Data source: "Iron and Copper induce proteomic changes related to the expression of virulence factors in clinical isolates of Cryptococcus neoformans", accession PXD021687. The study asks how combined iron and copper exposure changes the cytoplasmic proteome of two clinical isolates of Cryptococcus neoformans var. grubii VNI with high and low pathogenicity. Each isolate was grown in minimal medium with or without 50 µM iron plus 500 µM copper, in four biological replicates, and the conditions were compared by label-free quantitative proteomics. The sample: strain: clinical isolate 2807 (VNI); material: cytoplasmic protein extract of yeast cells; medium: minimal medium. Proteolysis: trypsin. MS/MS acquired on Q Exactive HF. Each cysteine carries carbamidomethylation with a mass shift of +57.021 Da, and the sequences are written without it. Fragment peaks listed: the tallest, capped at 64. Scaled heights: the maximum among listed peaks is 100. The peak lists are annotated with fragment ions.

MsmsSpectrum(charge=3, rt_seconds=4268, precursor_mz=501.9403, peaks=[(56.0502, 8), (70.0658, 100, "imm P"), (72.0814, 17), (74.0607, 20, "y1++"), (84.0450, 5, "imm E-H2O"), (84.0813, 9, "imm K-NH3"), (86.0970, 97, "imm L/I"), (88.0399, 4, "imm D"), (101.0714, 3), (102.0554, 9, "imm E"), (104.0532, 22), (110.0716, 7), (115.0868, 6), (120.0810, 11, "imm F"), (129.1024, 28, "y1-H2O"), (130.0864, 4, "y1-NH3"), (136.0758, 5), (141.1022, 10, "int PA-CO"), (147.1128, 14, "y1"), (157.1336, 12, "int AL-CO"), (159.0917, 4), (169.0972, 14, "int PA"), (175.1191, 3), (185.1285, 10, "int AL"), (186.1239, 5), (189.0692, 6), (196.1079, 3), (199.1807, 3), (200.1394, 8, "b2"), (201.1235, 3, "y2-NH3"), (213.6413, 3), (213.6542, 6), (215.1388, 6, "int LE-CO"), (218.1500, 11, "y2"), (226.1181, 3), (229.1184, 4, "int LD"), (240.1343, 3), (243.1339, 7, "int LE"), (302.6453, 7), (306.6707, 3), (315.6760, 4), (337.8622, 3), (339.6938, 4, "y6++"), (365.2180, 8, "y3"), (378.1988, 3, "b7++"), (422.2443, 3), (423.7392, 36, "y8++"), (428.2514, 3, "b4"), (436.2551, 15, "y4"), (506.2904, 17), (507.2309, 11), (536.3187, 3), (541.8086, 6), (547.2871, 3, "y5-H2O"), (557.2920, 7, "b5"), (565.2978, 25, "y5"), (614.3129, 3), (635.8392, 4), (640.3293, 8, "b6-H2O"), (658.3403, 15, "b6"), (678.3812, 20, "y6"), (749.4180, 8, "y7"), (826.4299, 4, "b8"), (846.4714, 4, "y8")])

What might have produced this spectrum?
AKLDETPALEAFAK (0.99)

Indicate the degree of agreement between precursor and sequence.
The deviation from the calculated m/z of 501.9400 is +0.7 ppm.